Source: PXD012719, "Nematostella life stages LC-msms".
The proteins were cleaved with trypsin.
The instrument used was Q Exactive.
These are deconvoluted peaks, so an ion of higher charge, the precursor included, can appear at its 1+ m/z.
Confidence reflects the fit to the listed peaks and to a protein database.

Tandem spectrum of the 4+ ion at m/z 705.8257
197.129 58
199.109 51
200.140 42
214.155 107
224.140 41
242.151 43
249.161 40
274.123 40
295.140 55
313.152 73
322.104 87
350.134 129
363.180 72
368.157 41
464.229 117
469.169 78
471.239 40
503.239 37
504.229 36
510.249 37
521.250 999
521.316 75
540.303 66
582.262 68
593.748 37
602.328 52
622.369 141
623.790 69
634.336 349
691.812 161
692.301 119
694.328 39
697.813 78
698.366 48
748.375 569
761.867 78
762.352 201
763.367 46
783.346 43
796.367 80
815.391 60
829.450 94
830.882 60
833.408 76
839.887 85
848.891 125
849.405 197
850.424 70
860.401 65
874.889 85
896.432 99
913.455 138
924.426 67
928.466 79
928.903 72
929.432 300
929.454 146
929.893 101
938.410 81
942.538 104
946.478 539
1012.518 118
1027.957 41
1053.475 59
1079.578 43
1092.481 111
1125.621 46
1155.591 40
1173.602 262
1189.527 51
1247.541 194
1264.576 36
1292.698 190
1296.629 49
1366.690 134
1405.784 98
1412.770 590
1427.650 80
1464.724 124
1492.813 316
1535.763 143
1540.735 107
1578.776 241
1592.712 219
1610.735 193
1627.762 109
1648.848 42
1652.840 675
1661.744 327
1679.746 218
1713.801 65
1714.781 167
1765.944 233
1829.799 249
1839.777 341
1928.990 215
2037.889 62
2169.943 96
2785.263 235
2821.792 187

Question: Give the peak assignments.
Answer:
363.180	y3 +GMR
464.229	y4 +T
521.250	y5 +G
634.336	y6 +L
748.375	y7 +N
946.478	y9 +PT
860.401	y23³⁺
242.151	b2 +QL
1264.576	b11
1427.650	b12 +Y
1540.735	b13 +L
1627.762	b14 +S
1714.781	b15 +S
503.239	y5-H2O
504.229	y5-NH3
928.466	y9-H2O
929.454	y9-NH3
224.140	b2-H2O
694.328	b6-NH3
924.426	b8-NH3
1053.475	b9-NH3
1189.527	b10-H2O
1247.541	b11-NH3
623.790	b11-H2O²⁺
761.867	b13-H2O²⁺
762.352	b13-NH3²⁺
1610.735	b14-NH3
848.891	b15-H2O²⁺
928.903	b16-H2O²⁺
1027.957	b18-H2O²⁺
2169.943	b19-NH3
214.155	a2
295.140	int PTN-H2O
313.152	int PTN
368.157	int HTE
471.239	int HGYL

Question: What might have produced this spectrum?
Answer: QLGFQHTEEHGYLSSC[Carbamidomethyl]PTNLGTGMR (99%)

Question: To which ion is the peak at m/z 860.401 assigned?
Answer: m/z 860.401 represents y23³⁺, namely the last 23 residues (GFQHTEEHGYLSSCPTNLGTGMR), charge 3+.